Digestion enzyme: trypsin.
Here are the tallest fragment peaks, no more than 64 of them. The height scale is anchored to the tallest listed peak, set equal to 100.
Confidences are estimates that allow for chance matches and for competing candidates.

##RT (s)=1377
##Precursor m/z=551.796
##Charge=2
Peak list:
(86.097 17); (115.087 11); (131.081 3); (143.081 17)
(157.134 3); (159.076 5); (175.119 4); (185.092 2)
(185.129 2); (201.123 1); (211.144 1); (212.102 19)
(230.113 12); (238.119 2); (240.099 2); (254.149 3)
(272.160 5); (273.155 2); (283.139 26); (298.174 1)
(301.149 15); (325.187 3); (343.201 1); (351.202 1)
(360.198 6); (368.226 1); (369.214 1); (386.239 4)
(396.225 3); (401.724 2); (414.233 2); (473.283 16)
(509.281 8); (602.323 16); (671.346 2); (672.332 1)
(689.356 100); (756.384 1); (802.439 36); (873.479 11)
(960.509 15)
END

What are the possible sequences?
AASAISEINAR
Certainty: 0.99

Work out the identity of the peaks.
175.119 y1 +R, 360.198 y3 +NA, 473.283 y4 +I, 602.323 y5 +E, 689.356 y6 +S, 802.439 y7 +I, 401.724 y7++, 873.479 y8 +A, 960.509 y9 +S, 143.081 b2 +AA, 230.113 b3 +S, 301.149 b4 +A, 414.233 b5 +I, 671.346 y6-H2O, 672.332 y6-NH3, 212.102 b3-H2O, 283.139 b4-H2O, 396.225 b5-H2O, 115.087 a2, 273.155 a4, 386.239 a5, 131.081 int AS-CO, 157.134 int AI-CO, 159.076 int AS, 185.129 int AI, 201.123 int IS, 254.149 int SAI-H2O, 272.160 int SAI, 86.097 immonium L/I